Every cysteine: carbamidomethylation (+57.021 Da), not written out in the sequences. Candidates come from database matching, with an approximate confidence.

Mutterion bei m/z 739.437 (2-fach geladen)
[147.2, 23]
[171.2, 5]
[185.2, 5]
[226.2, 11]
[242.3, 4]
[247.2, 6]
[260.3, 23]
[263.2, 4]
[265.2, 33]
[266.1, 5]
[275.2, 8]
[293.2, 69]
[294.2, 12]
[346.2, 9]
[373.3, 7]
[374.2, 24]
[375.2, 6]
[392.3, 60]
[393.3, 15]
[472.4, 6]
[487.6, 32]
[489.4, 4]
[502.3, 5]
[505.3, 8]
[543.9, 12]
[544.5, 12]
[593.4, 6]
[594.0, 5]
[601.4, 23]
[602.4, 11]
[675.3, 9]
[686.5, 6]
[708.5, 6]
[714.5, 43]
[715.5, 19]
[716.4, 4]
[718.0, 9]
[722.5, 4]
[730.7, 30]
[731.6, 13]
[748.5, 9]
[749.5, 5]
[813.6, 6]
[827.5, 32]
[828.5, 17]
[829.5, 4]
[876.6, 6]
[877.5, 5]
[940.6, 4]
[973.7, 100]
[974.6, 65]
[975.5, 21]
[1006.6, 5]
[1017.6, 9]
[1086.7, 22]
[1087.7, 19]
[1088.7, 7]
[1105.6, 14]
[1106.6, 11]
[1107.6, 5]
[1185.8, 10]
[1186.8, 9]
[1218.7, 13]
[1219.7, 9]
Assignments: 147.2 = y1 | 260.3 = y2 | 373.3 = y3 | 472.4 = y4 | 601.4 = y5 | 748.5 = y6 | 876.6 = y7 | 973.7 = y8 | 487.6 = y8^2+ | 1086.7 = y9 | 543.9 = y9^2+ | 1185.8 = y10 | 593.4 = y10^2+ | 675.3 = y11^2+ | 293.2 = b2 | 392.3 = b3 | 505.3 = b4 | 877.5 = b7 | 1006.6 = b8 | 1105.6 = b9 | 1218.7 = b10 | 242.3 = y2-H2O | 275.2 = b2-H2O | 374.2 = b3-H2O | 265.2 = a2 | 730.7 = prec-H2O^2+ | 375.2 = b3-H2O iso1 | 393.3 = b3 iso1 | 749.5 = y6 iso1 | 974.6 = y8 iso1 | 1106.6 = b9 iso1 | 1186.8 = y10 iso1 | 1219.7 = b10 iso1
Peptide call: EYVLPKFEVIIK
Conf.: almost certain, 99%
Formula: C73H116N14O18 | Calculated monoisotopic mass: 1476.8592 Da | Share of listed intensity explained: 68% | Bond coverage: 11 of 11 | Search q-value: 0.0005 | Observed mass: 1476.859 Da | Order taken from the database: none

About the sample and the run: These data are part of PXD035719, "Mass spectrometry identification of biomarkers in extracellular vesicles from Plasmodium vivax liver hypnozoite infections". Experimental condition: material: plasma extracellular vesicles. The proteins were cleaved with trypsin. Acquisition details: instrument Orbitrap Fusion Lumos, fragmentation HCD. Low-resolution MS/MS; allow 0.5 m/z on fragment masses.